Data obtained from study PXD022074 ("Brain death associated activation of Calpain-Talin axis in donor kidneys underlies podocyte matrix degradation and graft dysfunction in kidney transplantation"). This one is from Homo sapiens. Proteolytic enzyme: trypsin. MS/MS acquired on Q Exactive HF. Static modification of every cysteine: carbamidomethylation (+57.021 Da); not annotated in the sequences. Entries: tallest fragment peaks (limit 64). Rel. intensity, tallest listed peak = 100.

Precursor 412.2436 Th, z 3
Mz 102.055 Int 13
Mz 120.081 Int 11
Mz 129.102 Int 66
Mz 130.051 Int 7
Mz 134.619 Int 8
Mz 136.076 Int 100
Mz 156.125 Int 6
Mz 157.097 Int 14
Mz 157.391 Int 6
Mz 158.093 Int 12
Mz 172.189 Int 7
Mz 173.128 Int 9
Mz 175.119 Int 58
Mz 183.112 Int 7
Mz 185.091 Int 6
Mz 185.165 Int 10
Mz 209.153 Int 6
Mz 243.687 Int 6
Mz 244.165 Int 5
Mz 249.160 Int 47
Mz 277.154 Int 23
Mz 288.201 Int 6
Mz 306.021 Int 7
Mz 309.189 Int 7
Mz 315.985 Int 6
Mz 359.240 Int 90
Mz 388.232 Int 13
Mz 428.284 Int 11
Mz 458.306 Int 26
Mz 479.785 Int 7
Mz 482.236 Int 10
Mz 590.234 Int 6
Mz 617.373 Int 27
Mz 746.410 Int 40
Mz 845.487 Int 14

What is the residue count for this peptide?
Length: 10 residues.

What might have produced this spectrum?
IYLVETKVNR
Confidence: 99%

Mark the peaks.
102.055 -> imm. E, 136.076 -> imm. Y, 158.093 -> y1-NH3, 175.119 -> y1, 249.160 -> a2, 277.154 -> b2, 309.189 -> y5++, 388.232 -> y3, 479.785 -> y8++, 617.373 -> y5, 746.410 -> y6, 845.487 -> y7

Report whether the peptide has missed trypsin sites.
Missed cleavage count: 1; located after K7.

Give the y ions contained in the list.
y1, y3, y5, y6, y7 and y8.

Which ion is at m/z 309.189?
That's y5++ at m/z 309.189, in other words the last 5 residues (TKVNR), charge 2+.